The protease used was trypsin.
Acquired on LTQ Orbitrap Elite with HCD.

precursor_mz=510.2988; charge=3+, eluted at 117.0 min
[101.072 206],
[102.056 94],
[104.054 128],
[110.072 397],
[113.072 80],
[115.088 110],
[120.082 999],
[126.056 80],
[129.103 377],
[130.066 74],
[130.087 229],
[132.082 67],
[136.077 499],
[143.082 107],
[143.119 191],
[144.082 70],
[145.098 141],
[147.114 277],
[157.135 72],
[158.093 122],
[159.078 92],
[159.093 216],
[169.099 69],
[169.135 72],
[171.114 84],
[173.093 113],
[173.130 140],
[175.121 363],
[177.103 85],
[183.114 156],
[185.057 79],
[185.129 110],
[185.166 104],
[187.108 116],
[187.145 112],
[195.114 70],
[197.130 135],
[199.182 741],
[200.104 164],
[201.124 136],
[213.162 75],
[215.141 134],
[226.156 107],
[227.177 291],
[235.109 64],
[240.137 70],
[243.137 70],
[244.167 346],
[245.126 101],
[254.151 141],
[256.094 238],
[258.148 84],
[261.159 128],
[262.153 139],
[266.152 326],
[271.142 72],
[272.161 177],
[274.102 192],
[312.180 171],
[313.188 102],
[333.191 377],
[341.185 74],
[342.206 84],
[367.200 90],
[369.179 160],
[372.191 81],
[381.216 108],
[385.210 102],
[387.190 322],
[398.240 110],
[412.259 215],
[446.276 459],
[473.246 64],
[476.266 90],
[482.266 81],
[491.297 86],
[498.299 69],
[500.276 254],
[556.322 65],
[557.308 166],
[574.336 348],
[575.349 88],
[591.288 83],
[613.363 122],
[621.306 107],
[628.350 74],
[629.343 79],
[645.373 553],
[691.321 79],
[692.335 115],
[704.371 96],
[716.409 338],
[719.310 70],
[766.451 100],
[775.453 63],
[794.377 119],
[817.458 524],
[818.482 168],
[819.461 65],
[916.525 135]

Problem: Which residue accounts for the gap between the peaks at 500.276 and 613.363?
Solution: Gap of 113.087 observed, consistent with residue mass 113.084 for leucine or isoleucine (L/I).

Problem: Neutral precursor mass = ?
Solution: The calculation (m/z − 1.00728) × 3 returns 1527.875 Da.

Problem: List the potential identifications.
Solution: ILDSALVTAAQLASR, probability 99%

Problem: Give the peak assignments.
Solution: 101.072 [immonium Q]; 158.093 [y(1)-NH3]; 175.121 [y(1)]; 199.182 [a(2)]; 227.177 [b(2)]; 245.126 [y(2)-NH3]; 254.151 [int(SAL-H2O)]; 262.153 [y(2)]; 271.142 [int(AAQ)]; 272.161 [int(SAL)]; 313.188 [int(AQL)]; 333.191 [y(3)]; 342.206 [b(3)]; 372.191 [int(TAAQ)]; 387.190 [int(LDSA)]; 446.276 [y(4)]; 482.266 [b(5)-H2O]; 500.276 [b(5)]; 556.322 [y(5)-H2O]; 557.308 [y(5)-NH3]; 574.336 [y(5)]; 613.363 [b(6)]; 628.350 [y(6)-NH3]; 645.373 [y(6)]; 716.409 [y(7)]; 817.458 [y(8)]; 916.525 [y(9)]